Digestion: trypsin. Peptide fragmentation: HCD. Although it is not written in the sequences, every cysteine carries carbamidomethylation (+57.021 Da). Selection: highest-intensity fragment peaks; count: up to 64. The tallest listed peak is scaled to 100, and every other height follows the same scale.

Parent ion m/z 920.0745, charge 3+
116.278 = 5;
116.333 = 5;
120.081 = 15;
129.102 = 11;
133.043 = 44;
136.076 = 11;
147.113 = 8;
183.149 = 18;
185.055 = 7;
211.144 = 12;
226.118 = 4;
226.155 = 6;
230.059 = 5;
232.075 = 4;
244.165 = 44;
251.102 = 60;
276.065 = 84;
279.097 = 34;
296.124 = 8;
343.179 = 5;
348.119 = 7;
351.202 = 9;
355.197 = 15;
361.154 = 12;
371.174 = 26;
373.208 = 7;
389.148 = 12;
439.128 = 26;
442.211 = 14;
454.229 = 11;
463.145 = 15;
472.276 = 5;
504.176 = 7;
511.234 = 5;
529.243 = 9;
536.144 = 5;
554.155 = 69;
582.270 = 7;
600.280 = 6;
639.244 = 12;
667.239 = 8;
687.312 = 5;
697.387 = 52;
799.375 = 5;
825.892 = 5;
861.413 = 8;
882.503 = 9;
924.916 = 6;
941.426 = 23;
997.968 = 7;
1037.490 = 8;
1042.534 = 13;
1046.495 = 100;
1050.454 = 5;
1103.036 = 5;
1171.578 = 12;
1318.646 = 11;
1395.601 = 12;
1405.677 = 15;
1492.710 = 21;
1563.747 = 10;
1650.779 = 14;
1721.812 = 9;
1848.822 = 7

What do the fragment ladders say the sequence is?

For precursor m/z 920.0745 and charge 3+: neutral mass 2757.202 Da.

y ladder from the C-terminus, baseline water + proton = 19.018:
y1 147.113: +128.095 = K
y2 244.165: +97.052 = P
y3 373.208: +129.043 = E
y4 472.276: +99.068 = V
y6 697.387: +225.111 = perhaps P + Q (order unknown)
y8 882.503: +185.116 = perhaps G + K (order unknown)
y9 1042.534: +160.031 = C(+57.02)
y10 1171.578: +129.044 = E
y11 1318.646: +147.068 = F
y12 1405.677: +87.031 = S
y13 1492.710: +87.033 = S
y14 1563.747: +71.037 = A
y15 1650.779: +87.032 = S
y16 1721.812: +71.033 = A
Subtract the last y ion from the whole peptide (MH+): 1036.40 = a gap (residues unknown)

b series, read from the N-terminus, beginning at a proton (1.007):
b2 279.097: +278.090 = perhaps D + Y, or F + M, or M + M(+15.99) (order unknown)
b3 439.128: +160.031 = C(+57.02)
b4 554.155: +115.027 = D
b5 667.239: +113.084 = L/I

Between the cleavages of b 667.239 and y 1721.812, by the precursor mass: 370.17 = a gap (residues unknown)

Result: <gap 278.090>CDL<gap 370.17>ASASSFEC<gap 185.116><gap 225.111>VEPK, incomplete where a mass is shown. Leu and Ile weigh the same, so both are written L.

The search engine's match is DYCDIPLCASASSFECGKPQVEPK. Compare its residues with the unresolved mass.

DY accounts for the 278.090 gap (calc. 278.090).
PLC[Carbamidomethyl] accounts for the 370.17 gap (calc. 370.167).
GK accounts for the 185.116 gap (calc. 185.116).
PQ accounts for the 225.111 gap (calc. 225.111).
Whole peptide: calculated 2757.208 Da, measured 2757.202.

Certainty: 99%
Ion assignments:
y1	147.113
y2	244.165
y3	373.208
y4	472.276
y6	697.387
y8	882.503
y9	1042.534
y10	1171.578
y11	1318.646
y12	1405.677
y13	1492.710
y14	1563.747
y15	1650.779
y15(2+)	825.892
y16	1721.812
y16(2+)	861.413
y17(2+)	941.426
y18(2+)	997.968
y19(2+)	1046.495
y20(2+)	1103.036
b2	279.097
b3	439.128
b4	554.155
b5	667.239
y1-H2O	129.102
y2-H2O	226.155
y3-H2O	355.197
y19-H2O(2+)	1037.490
b4-H2O	536.144
a2	251.102
a5	639.244
int IP-CO	183.149
int IP	211.144
int PQ	226.118
int CA	232.075
int CD	276.065
int PLC	371.174
int CDI	389.148
int PLCA	442.211
int PQVE	454.229
int PLCAS	529.243
int PLCASA	600.280
imm F	120.081
imm C(cam)	133.043
imm Y	136.076